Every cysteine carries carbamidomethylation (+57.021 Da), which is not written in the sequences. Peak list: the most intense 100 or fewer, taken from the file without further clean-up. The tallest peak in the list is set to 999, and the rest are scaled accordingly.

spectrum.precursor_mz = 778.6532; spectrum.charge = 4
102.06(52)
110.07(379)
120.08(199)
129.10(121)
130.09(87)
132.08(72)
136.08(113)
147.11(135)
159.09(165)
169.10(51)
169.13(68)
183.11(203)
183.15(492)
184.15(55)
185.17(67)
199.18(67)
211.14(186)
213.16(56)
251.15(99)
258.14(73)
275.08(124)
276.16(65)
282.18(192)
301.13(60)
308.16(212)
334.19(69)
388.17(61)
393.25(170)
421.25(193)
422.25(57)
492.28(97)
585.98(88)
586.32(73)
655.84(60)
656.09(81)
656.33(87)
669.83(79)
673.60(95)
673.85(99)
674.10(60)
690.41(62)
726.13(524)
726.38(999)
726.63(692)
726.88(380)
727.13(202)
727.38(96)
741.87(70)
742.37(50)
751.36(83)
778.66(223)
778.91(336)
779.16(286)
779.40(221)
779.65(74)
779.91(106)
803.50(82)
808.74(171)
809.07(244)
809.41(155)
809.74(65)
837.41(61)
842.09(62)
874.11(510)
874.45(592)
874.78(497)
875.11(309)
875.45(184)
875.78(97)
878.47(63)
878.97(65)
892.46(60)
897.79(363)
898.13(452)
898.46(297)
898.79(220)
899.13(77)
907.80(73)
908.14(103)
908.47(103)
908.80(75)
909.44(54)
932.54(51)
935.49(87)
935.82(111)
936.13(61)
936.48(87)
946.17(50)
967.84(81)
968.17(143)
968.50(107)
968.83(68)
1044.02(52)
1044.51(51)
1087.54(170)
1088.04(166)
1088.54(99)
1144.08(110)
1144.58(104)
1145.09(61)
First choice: (pyro)-QVPIAPVHLSSEDGGDRLSTHELTSLLEK
Chance of being right: 99%
Modifications: cyclisation to pyroglutamate on the N-terminus
Mass error: -1.5 ppm
Cleavages seen: 14 of 28
Taxon: Homo sapiens
Observed mass: 3110.584 Da
Peak assignments: [(726.38, "y27 4+ 13C"), (726.63, "y27 4+ 13C2"), (874.45, "y24 3+ 13C"), (726.13, "y27 4+"), (874.11, "y24 3+"), (874.78, "y24 3+ 13C2"), (898.13, "y25 3+ 13C"), (726.88, "y27 4+ 13C3"), (110.07, "imm. H"), (897.79, "y25 3+"), (778.91, "p 4+ 13C"), (875.11, "y24 3+ 13C3"), (898.46, "y25 3+ 13C2"), (779.16, "p 4+ 13C2"), (809.07, "y22 3+ 13C"), (778.66, "p 4+"), (779.40, "p 4+ 13C3"), (898.79, "y25 3+ 13C3"), (308.16, "b3"), (183.11, "a2"), (421.25, "b4"), (282.18, "internal PIA"), (808.74, "y22 3+"), (1087.54, "y20 2+"), (393.25, "a4"), (1088.04, "y20 2+ 13C"), (809.41, "y22 3+ 13C2"), (968.17, "y27 3+ 13C"), (147.11, "y1"), (129.10, "y1-H2O"), (1144.08, "y21 2+"), (968.50, "y27 3+ 13C2"), (1144.58, "y21 2+ 13C"), (1088.54, "y20 2+ 13C2"), (492.28, "b5"), (585.98, "y16 3+"), (130.09, "y1-NH3"), (935.49, "y26 3+"), (803.50, "y7"), (967.84, "y27 3+"), (669.83, "b13-H2O 2+"), (586.32, "y16 3+ 13C"), (258.14, "y2-H2O"), (334.19, "internal PVH"), (968.83, "y27 3+ 13C3"), (878.97, "y16 2+ 13C"), (276.16, "y2"), (809.74, "y22 3+ 13C3"), (878.47, "y16 2+"), (690.41, "y6"), (422.25, "b4 13C"), (1044.02, "y19 2+"), (102.06, "imm. E"), (932.54, "y8")]

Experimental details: The sample was taken from Homo sapiens. Sample conditions: material: cells; extract: HLA class I bound peptides (immunoprecipitation); fraction: SCX fraction 3. Ions fragmented via HCD.